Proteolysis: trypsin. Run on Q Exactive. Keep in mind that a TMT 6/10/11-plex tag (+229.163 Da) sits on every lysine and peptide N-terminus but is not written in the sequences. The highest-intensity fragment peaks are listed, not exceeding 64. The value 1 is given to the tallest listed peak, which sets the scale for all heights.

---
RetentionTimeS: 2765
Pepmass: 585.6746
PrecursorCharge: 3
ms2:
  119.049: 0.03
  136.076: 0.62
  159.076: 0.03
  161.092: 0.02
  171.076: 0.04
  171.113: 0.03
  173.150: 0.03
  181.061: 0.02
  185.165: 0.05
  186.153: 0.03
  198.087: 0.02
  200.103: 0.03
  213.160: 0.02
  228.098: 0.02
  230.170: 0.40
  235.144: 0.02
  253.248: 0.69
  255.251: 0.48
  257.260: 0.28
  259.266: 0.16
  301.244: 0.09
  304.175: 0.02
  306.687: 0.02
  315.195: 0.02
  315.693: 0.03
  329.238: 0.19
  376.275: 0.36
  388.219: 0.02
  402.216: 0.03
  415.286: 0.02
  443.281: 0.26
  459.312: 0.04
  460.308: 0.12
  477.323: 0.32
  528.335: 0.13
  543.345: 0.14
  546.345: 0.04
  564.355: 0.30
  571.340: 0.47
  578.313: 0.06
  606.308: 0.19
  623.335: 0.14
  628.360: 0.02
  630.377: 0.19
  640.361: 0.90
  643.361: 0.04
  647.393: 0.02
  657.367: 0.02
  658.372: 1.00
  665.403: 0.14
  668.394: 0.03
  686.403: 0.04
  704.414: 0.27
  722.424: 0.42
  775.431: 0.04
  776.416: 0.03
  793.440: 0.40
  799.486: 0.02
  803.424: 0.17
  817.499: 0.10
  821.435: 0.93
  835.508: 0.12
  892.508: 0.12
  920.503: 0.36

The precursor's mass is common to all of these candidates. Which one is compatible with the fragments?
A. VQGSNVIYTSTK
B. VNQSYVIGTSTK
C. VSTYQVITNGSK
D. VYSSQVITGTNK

B; VNQSYVIGTSTK.

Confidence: 0.99
Annotation: b4 = 658.372 | b5 = 821.435 | b4-H2O = 640.361 | immonium Y = 136.076 | b3 = 571.340 | y5 = 722.424 | tag ion = 230.170 | a5 = 793.440 | b6 = 920.503 | y1 = 376.275 | y2 = 477.323 | y3 = 564.355 | y5-H2O = 704.414 | b2 = 443.281 | b1 = 329.238 | a4 = 630.377 | b5-H2O = 803.424 | y4 = 665.403 | a3 = 543.345 | a6 = 892.508 | y6 = 835.508 | y6-H2O = 817.499 | a1 = 301.244 | internal VI-CO = 185.165 | y3-H2O = 546.345 | y2-H2O = 459.312 | internal GT = 159.076 | internal IG = 171.113 | a2 = 415.286 | y4-H2O = 647.393 | internal VI = 213.160